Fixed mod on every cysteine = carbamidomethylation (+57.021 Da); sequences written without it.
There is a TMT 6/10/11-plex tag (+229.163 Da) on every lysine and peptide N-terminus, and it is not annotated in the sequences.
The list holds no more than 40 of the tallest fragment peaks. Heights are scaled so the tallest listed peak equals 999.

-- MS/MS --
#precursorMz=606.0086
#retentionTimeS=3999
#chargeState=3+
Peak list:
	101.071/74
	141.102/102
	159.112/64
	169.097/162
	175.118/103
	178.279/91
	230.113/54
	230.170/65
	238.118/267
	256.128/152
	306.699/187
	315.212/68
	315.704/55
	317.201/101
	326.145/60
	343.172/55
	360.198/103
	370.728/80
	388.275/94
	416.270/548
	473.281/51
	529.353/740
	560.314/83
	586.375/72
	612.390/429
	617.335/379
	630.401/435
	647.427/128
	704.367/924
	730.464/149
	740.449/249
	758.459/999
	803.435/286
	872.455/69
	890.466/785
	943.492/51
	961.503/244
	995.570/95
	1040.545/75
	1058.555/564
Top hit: SVLTQPASVSGSLGQR
Probability: 99%
Mods: only the fixed ones
Calculated monoisotopic mass: 1815.0053 Da
Mass error: -0.7 ppm
Explained intensity: 91%
Bonds covered: 14 of 15
Observed mass: 1815.004 Da
Fragment assignments: {"imm(Q)": 101.071, "int PA-28": 141.102, "int PA": 169.097, "y1": 175.118, "int TQ": 230.113, "whole tag": 230.170, "int PAS-18": 238.118, "int PAS": 256.128, "b1": 317.201, "y3-17": 343.172, "y3": 360.198, "a2": 388.275, "b2": 416.270, "y4": 473.281, "b3": 529.353, "y5": 560.314, "b4-18": 612.390, "y6": 617.335, "b4": 630.401, "y7": 704.367, "a5": 730.464, "b5-18": 740.449, "b5": 758.459, "y8": 803.435, "y9-18": 872.455, "y9": 890.466, "y10-18": 943.492, "y10": 961.503, "b8-18": 995.570, "y11-18": 1040.545, "y11": 1058.555}

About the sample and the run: Organisms in this study: Canis lupus familiaris and Angiostrongylus vasorum. Experimental condition: material: serum; health: healthy; tmt channels: Angiostrongylus vasorum ESP-treated and PBS control, 5 dogs each; extract: post-polymer N-terminal peptides (TAILS). Proteins were subjected to digestion with trypsin. The mass spectrometer used was Orbitrap Fusion Lumos, with HCD as the fragmentation method.